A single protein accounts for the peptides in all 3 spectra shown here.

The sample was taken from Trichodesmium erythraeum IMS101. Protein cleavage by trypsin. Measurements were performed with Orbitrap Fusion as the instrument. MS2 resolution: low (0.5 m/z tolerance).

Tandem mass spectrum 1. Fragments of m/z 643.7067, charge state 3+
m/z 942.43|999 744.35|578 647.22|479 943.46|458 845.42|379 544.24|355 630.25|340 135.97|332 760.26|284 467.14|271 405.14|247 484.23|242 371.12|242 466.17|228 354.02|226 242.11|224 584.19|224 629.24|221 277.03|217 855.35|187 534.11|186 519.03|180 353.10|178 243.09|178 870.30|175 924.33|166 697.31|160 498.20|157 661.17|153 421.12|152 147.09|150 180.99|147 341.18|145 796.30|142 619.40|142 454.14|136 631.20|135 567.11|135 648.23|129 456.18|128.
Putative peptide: QLEIYLQVPTTVGQLVK [very strong, 99%]
Annotation: 135.97: immonium Y, 147.09: y1, 242.11: b2, 341.18: y3-H2O, 353.10: b3-H2O, 354.02: b3-NH3, 371.12: b3, 456.18: a4, 466.17: b4-H2O, 467.14: b4-NH3, 484.23: b4, 544.24: y5, 584.19: b10-H2O^2+, 629.24: b5-H2O, 630.25: b5-NH3, 631.20: b5-NH3 iso1, 647.22: b5, 648.23: b5 iso1, 744.35: y7, 760.26: b6, 845.42: y8, 870.30: b7-H2O, 942.43: y9, 943.46: y9 iso1

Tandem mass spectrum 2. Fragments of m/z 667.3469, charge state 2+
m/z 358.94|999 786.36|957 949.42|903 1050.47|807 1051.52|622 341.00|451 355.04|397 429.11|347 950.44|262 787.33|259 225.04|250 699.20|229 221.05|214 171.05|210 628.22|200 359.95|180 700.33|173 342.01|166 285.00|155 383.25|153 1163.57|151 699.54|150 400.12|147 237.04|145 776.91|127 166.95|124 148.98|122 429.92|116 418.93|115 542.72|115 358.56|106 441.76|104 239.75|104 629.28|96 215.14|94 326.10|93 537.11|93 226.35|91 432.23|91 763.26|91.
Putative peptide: VAITYSANNPQR [very strong, 99%]
Annotation: 171.05: b2, 383.25: y3-NH3, 400.12: y3, 628.22: y5, 629.28: y5 iso1, 699.20: y6, 786.36: y7, 787.33: y7 iso1, 949.42: y8, 950.44: y8 iso1, 1050.47: y9, 1051.52: y9 iso1, 1163.57: y10

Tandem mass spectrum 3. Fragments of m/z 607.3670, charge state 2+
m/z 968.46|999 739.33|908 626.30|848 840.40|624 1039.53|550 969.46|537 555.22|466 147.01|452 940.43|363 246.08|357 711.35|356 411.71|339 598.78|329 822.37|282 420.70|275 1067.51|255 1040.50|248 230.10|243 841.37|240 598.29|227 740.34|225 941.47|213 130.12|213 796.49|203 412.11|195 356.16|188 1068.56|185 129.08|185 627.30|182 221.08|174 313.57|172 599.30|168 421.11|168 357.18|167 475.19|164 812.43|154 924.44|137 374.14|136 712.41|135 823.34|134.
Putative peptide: RAVVEALTQVK [very strong, 99%]
Annotation: 129.08: a1 or y1-H2O, 147.01: y1, 246.08: y2, 313.57: b6^2+, 356.16: y3-H2O, 374.14: y3, 420.70: b8^2+, 475.19: y4, 555.22: b5, 626.30: b6, 627.30: b6 iso1, 739.33: b7, 740.34: b7 iso1, 812.43: a8, 822.37: b8-H2O, 840.40: b8, 841.37: b8 iso1, 968.46: b9, 969.46: b9 iso1, 1067.51: b10, 1068.56: b10 iso1

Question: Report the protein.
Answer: Aminopeptidase N (Tery_0295, Q119P9).

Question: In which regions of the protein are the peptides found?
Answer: QLEIYLQVPTTVGQLVK (93-109), VAITYSANNPQR (110-121), RAVVEALTQVK (636-646).

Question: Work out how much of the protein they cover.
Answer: They account for 40 of the protein's 866 residues (5%).